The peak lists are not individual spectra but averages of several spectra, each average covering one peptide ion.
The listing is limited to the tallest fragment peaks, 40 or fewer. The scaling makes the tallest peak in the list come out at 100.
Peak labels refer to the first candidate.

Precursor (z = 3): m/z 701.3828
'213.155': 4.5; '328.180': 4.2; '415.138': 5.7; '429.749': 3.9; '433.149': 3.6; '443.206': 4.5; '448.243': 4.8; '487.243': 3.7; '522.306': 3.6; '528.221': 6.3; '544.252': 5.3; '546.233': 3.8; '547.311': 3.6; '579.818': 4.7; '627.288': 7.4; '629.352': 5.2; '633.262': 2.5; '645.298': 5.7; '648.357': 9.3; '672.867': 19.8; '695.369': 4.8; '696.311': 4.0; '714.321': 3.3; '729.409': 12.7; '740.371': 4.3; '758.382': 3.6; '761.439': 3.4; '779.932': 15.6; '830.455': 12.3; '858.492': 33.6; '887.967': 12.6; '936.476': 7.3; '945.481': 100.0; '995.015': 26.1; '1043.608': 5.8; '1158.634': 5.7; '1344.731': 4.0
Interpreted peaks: 213.155 [b2], 328.180 [b3], 429.749 [y8(2+)], 433.149 [int. DDTT], 443.206 [b4], 448.243 [y4], 522.306 [y10(2+)], 544.252 [b5], 547.311 [y5], 579.818 [y11(2+)], 627.288 [b6-18], 629.352 [y12(2+)], 645.298 [b6], 648.357 [y6], 672.867 [y13(2+)], 695.369 [p-18(3+)], 729.409 [y14(2+)], 740.371 [b7-18], 758.382 [b7], 761.439 [y7], 779.932 [y15(2+)], 830.455 [y16(2+)], 858.492 [y8], 887.967 [y17(2+)], 936.476 [y18-18(2+)], 945.481 [y18(2+)], 995.015 [y19(2+)], 1043.608 [y10], 1158.634 [y11], 1344.731 [y13]
Assignment: IVDDTTISVDGKPITVVSSR - 99%
PTMs: none | Cleavages seen: 15 of 19 | Residues whose order the peaks leave open: G11-K12, V17-R20

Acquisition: The analysed material came from Zea mays. Fragmentation = CID.